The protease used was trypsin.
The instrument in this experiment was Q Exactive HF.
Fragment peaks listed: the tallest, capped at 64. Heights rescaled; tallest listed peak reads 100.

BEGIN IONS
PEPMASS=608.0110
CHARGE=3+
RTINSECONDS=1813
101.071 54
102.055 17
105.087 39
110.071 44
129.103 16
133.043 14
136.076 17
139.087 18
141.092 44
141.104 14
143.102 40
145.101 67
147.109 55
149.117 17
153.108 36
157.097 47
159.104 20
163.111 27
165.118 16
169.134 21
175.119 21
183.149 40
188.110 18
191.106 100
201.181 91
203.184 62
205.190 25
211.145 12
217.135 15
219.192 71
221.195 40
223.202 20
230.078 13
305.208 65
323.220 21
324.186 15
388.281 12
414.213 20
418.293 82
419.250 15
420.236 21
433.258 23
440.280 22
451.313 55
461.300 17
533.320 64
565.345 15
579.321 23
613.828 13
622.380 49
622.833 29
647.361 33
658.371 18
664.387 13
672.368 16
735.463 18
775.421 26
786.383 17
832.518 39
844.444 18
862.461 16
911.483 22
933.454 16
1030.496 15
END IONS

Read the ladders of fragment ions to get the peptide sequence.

Precursor m/z 608.0110, charge 3+, neutral mass 1821.011 Da.

y series, read from the C-terminus, beginning at water plus a proton (19.018):
y1 451.313: +432.295 = K(+304.21)
y3 622.380: +171.067 = a gap that fits G + N (order open)
y4 735.463: +113.083 = L/I
y5 832.518: +97.055 = P
The gap from the last y ion to the whole peptide (MH+) is 989.50, which corresponds to a stretch that the mass alone does not identify

b-ion ladder, read starting at the N-terminus, from a single proton (1.007):
b1 418.293: +417.286 = L/I with the terminal +304.21
b2 533.320: +115.027 = D
b3 647.361: +114.041 = N
b4 775.421: +128.060 = Q
b5 862.461: +87.040 = S

Across the two ladders, b 862.461 to the complement of y 832.518: 128.05 = Q

Together the steps give [+304.2054]-LDNQSQPL(171.067 Da)K[+304.2054], with each open stretch written as its mass. L = Leu or Ile.

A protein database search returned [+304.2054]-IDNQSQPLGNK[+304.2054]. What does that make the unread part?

171.067 Da is GN, whose residues add up to 171.064.
The peptide's calculated mass is 1821.021 Da.

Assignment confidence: firm
Assigned peaks: 451.313 is y1, 622.380 is y3, 735.463 is y4, 832.518 is y5, 418.293 is b1, 533.320 is b2, 647.361 is b3, 775.421 is b4, 862.461 is b5, 579.321 is y8-H2O++, 844.444 is b5-H2O, 101.071 is Imm-Q